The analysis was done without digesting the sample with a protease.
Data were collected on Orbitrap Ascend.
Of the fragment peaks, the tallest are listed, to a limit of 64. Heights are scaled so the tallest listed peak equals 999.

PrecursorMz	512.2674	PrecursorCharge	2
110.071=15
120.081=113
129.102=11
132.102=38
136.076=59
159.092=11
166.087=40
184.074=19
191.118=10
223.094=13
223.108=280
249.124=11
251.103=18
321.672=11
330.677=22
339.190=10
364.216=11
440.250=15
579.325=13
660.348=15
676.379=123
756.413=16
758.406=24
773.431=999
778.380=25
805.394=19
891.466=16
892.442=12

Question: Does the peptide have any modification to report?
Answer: Nope.

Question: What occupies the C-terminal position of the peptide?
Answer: Leucine or isoleucine, written L/I.

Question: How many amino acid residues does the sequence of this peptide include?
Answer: 9 residues in total.

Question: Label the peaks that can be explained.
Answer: 132.10 is y1 +L, 579.33 is y5, 676.38 is y6 +P, 773.43 is y7 +P, 251.10 is b2 +SY, 805.39 is b7, 223.11 is a2, 120.08 is F immonium, 136.08 is Y immonium

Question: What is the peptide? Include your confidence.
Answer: SYPPRGFSL, 99%

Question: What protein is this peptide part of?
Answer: EMILIN-1 (EMILIN1, Q9Y6C2), residues 23 to 31.